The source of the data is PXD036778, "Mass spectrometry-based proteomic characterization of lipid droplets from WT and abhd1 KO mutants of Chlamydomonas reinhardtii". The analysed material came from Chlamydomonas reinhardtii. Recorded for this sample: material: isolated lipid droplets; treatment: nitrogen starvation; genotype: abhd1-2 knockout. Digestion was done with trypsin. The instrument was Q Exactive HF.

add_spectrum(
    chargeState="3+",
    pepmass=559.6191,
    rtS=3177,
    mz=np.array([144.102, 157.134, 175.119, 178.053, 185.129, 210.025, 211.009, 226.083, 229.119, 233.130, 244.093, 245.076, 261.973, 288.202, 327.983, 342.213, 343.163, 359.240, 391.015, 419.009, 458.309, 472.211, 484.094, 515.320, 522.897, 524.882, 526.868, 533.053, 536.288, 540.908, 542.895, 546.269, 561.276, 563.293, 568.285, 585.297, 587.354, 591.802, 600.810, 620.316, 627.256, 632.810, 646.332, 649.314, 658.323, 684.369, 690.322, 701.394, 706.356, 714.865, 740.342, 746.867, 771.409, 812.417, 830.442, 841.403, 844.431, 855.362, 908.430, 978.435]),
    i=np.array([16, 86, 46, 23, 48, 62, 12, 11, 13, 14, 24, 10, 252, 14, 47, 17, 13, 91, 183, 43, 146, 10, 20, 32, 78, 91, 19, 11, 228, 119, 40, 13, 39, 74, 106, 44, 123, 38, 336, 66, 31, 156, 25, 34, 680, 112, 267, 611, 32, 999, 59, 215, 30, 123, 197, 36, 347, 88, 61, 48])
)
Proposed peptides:
#1 ALLDEARPTM(ox)PYQR, probability 0.99
Elemental formula: C72H117N21O23S
Monoisotopic mass: 1675.8352 Da
Mass error: +0.2 ppm
Bond coverage: 7 of 13
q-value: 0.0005
Organism: Chlamydomonas reinhardtii
Peak identities: y12-CH4SO++ = 714.865, y11-CH4SO++ = 658.323, y7-CH4SO = 844.431, y10-CH4SO++ = 600.810, y11++ = 690.322, y9-CH4SO++ = 536.288, y12++ = 746.867, y10++ = 632.810, y9++ = 568.285, a2 = 157.134, y4 = 563.293, y7 = 908.430, b2 = 185.129, y1 = 175.119, y5-CH4SO = 646.332, y4-NH3 = 546.269